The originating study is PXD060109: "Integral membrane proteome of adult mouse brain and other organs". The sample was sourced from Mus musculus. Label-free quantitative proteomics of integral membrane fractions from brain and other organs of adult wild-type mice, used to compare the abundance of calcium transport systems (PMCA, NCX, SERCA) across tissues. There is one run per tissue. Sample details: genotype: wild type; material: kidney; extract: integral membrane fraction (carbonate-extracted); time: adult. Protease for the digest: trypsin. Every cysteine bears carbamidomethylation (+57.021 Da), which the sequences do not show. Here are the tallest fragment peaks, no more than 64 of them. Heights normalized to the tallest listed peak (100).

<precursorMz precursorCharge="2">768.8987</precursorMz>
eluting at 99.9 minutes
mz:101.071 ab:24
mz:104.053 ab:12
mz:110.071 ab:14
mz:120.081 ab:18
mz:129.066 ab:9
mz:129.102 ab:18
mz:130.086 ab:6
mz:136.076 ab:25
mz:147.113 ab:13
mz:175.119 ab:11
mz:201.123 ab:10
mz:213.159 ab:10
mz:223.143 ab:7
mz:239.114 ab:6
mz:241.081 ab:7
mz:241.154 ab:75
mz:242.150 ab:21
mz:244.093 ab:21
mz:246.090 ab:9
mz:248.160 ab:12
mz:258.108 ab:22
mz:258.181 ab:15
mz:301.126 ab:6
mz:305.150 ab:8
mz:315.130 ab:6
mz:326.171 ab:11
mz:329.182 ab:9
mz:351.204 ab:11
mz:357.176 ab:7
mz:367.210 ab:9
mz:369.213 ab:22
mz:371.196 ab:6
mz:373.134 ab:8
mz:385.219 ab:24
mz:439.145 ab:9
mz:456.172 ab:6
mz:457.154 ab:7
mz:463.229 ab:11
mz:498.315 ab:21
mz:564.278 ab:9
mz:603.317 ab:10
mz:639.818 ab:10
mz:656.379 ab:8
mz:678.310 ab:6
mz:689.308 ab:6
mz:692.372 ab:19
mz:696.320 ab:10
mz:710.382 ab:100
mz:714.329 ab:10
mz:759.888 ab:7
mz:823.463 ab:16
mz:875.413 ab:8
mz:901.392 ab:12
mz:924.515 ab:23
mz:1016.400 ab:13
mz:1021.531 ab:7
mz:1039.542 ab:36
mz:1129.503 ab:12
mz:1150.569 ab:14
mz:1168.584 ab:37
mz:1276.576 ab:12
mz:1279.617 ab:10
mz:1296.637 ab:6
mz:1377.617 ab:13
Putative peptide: [Formyl]-VLQEDTLPDLHTK
Match probability: 0.85
Competing matches: anything else (0.15)
Chemical formula: C67H109N17O24; Theoretical neutral mass: 1535.7831 Da; Precursor mass error: -0.2 ppm; Intensity explained: 66%; Bonds covered: 9 of 12; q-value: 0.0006; Protein's organism: Mus musculus; Precursor neutral mass: 1535.783 Da; Stretches of unproven order: V1-L2, P8-L10
Matched peaks:
147.113 → y1
248.160 → y2
385.219 → y3
710.382 → y6
823.463 → y7
924.515 → y8
1039.542 → y9
1168.584 → y10
1296.637 → y11
241.154 → b2
369.213 → b3
714.329 → b6
129.102 → y1-18
130.086 → y1-17
367.210 → y3-18
692.372 → y6-18
1021.531 → y9-18
1150.569 → y10-18
1279.617 → y11-17
639.818 → y11-18^2
223.143 → b2-18
351.204 → b3-18
696.320 → b6-18
213.159 → a2
759.888 → precursor-18^2
239.114 → internal HT
242.150 → internal LQ
258.108 → internal QE
326.171 → internal LPD
373.134 → internal QED
463.229 → internal PDLH
564.278 → internal PDLHT
101.071 → imm. Q
110.071 → imm. H